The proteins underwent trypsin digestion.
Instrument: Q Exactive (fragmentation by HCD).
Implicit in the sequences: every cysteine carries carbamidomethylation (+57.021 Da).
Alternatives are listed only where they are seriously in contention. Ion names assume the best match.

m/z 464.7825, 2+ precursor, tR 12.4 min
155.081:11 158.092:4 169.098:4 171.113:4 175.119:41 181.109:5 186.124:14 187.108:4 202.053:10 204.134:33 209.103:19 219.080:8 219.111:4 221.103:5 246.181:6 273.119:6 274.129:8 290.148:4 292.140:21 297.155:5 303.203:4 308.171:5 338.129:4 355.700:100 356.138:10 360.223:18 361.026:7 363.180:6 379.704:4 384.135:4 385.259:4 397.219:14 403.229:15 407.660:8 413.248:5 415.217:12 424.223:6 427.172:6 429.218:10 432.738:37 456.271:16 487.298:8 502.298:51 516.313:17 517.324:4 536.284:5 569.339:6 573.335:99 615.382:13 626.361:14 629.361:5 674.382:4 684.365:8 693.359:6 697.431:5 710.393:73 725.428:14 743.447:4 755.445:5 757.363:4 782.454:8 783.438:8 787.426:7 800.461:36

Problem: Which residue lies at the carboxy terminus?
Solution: K (lysine).

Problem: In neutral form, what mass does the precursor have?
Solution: A neutral mass of 927.550 Da follows from (m/z − 1.00728) × 2.

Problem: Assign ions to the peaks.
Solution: 169.098 (b2-NH3); 186.124 (b2); 187.108 (y2-NH3); 204.134 (y2); 297.155 (b3-NH3); 303.203 (y3); 360.223 (y4); 413.248 (b4); 456.271 (parent-NH3^2); 516.313 (y6); 569.339 (b6); 615.382 (y7); 626.361 (b7); 697.431 (a8); 725.428 (b8); 743.447 (y8); 782.454 (b9); 783.438 (y9-NH3); 800.461 (y9)

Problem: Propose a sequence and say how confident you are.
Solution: KGQVGVGVGK 99%
Further peaks fit a co-eluting peptide: AM(ox)HAVIDR, charge 2, m/z 464.74; its peaks: 175.119 (y1); 219.080 (b2); 356.138 (b3); 403.229 (y3); 427.172 (b4); 502.298 (y4); 573.335 (y5); 710.393 (y6)